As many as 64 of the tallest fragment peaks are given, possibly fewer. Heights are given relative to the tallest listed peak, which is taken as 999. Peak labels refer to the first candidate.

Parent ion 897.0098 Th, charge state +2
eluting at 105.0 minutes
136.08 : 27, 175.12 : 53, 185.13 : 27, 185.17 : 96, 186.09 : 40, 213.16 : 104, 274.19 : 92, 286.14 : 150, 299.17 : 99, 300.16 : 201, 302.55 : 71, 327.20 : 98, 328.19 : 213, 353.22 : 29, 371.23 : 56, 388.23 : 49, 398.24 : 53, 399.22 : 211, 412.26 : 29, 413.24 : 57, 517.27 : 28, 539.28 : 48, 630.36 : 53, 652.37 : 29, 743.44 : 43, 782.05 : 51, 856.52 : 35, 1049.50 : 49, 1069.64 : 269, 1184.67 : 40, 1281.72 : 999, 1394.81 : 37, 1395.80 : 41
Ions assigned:
m/z 175.12: y1
m/z 185.13: int. AL
m/z 185.17: a2
m/z 213.16: b2
m/z 274.19: y2
m/z 286.14: int. VDA
m/z 300.16: int. DAL
m/z 327.20: int. GGVL
m/z 328.19: b3
m/z 371.23: a4
m/z 388.23: y3
m/z 399.22: b4
m/z 517.27: y4
m/z 539.28: int. PDGGVL
m/z 630.36: y5
m/z 743.44: y6
m/z 856.52: y7
m/z 1069.64: y10
m/z 1184.67: y11
m/z 1281.72: y12
m/z 1394.81: y13
m/z 1395.80: y13 isotope
Shortlist:
* LVDALPDGGVLLLENVR, probability 99%
Error: -2.5 ppm
Intensity explained: 85%
Backbone bonds with an ion: 13 of 16
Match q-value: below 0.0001
Measured neutral mass: 1792.005 Da

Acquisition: The sample was obtained from Cajanus cajan. Experimental condition: material: leaf. Protein digestion was performed with trypsin. The peptides were measured on Q Exactive HF.